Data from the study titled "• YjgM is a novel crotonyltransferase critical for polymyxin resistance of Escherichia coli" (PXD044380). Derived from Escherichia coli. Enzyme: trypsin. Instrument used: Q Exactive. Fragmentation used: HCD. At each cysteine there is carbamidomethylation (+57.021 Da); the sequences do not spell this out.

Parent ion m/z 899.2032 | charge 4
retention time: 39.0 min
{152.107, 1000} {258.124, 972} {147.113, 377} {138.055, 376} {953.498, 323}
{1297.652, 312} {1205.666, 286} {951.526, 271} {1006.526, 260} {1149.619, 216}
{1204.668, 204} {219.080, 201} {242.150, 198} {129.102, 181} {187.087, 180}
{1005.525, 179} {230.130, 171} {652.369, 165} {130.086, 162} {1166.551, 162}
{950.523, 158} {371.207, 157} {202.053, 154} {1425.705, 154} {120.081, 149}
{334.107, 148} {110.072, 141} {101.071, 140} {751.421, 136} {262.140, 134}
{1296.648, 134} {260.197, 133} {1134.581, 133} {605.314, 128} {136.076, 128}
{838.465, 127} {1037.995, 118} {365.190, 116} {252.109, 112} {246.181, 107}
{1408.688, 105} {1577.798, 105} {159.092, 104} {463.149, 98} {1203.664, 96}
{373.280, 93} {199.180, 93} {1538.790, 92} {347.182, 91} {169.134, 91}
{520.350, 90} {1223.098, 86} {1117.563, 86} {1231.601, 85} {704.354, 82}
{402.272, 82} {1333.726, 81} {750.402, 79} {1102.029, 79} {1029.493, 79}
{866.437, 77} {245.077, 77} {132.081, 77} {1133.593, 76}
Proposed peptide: HNLPHNSLNFVFHGGSGSTAQEIK[+68.0262]DSVSYGVVK
Estimated confidence: 0.90
Theoretical neutral mass: 3592.7699 Da; Bond coverage: 12 of 32; Protein match: Fructose-bisphosphate aldolase class 2 (fbaA, P0AB72); Position in protein: 253-285; Species: Escherichia coli; Residues whose order the peaks leave open: H1-N2, P4-A20, S26-V27, S28-Y29, G30-V31
Ion assignments: imm Q 101.071; imm H 110.072; imm F 120.081; y1-18 129.102; y1-17 130.086; imm Y 136.076; y1 147.113; y2 246.181; b2 252.109; b3-18 347.182; b3 365.190; y4 402.272; y6 652.369; y8 838.465; y9 953.498; b20-17^2 1029.493; b20^2 1037.995; b21^2 1102.029; y10 1149.619; b22^2 1166.551; b23^2 1223.098